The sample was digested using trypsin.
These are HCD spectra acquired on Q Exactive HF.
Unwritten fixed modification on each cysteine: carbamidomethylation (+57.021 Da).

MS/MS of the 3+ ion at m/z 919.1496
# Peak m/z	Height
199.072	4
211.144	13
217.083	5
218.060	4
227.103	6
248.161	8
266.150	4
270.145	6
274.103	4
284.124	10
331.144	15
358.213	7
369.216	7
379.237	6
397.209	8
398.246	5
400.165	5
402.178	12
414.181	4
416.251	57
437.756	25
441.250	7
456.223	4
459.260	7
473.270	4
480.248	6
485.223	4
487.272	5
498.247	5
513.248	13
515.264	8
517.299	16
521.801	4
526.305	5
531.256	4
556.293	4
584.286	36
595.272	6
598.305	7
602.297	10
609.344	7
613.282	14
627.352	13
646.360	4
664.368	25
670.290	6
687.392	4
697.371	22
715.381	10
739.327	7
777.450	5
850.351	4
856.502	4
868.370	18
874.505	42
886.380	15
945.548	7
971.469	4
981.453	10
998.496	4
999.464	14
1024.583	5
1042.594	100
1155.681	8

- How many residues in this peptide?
  Residues: 27.

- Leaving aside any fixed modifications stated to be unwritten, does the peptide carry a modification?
  No.

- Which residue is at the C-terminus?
  Lysine, K.

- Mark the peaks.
  y2 +TK (248.161), y4 +PA (416.251), y5 +T (517.299), y6 +F (664.368), y7 +I (777.450), y8 +P (874.505), y8++ (437.756), y9 +A (945.548), y9++ (473.270), y10 +P (1042.594), y10++ (521.801), y11 +L (1155.681), b5 (531.256), b6 +A (602.297), b7 +L (715.381), b10 +PEG (998.496), y6-H2O (646.360), y8-H2O (856.502), y10-H2O (1024.583), b4-H2O (400.165), b5-H2O (513.248), b6-H2O (584.286), b7-H2O (697.371), TD-H2O internal (199.072), LP internal (211.144), TD internal (217.083), CG internal (218.060), PE internal (227.103), PAP internal (266.150), TPA internal (270.145), TDG internal (274.103), PEG internal (284.124), CGL internal (331.144), PIF internal (358.213), LPAP internal (379.237), LPEG internal (397.209), CGLA internal (402.178), PIFT internal (459.260), PAPIF internal (526.305), PEGLTD internal (613.282), PAPIFT internal (627.352)

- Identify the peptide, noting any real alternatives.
  TVCGLALPEGLTDGSELPAPIFTPATK (0.99)

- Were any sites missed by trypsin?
  No.